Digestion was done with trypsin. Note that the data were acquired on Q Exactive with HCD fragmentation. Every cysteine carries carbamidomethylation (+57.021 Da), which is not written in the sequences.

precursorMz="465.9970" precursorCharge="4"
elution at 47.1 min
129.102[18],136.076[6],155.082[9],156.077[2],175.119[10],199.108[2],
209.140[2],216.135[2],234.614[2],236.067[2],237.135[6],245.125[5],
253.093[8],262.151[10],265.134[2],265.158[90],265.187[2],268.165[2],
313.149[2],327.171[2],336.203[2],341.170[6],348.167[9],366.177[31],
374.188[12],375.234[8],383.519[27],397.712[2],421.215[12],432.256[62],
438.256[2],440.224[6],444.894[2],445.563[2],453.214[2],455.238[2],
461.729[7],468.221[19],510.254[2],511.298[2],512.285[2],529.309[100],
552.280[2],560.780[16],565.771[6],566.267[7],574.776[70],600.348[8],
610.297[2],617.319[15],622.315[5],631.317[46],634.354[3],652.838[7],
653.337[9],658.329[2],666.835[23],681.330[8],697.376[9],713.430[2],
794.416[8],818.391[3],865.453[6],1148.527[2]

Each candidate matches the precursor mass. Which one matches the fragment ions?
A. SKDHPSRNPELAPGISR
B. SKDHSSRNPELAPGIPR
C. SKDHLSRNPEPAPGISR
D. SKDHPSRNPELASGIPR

Answer: A (SKDHPSRNPELAPGISR).

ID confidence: 0.99
Fragment ions:
| m/z | ion |
|---|---|
| 175.12 | y1 |
| 262.15 | y2 |
| 375.23 | y3 |
| 432.26 | y4 |
| 529.31 | y5 |
| 265.16 | y5^2+ |
| 600.35 | y6 |
| 713.43 | y7 |
| 697.38 | y13^2+ |
| 216.14 | b2 |
| 468.22 | b4 |
| 234.61 | b4^2+ |
| 461.73 | b8^2+ |
| 510.25 | b9^2+ |
| 574.78 | b10^2+ |
| 383.52 | b10^3+ |
| 631.32 | b11^2+ |
| 421.22 | b11^3+ |
| 666.84 | b12^2+ |
| 444.89 | b12^3+ |
| 245.13 | y2-17 |
| 511.30 | y5-18 |
| 512.29 | y5-17 |
| 199.11 | b2-17 |
| 313.15 | b3-18 |
| 453.21 | b8-17^2+ |
| 565.77 | b10-18^2+ |
| 566.27 | b10-17^2+ |
| 622.32 | b11-18^2+ |
| 658.33 | b12-17^2+ |
| 440.22 | a4 |
| 155.08 | internal PG |
| 253.09 | internal DH |
| 268.17 | internal PGI |
| 455.24 | internal PSRN |
| 681.33 | internal PSRNPE |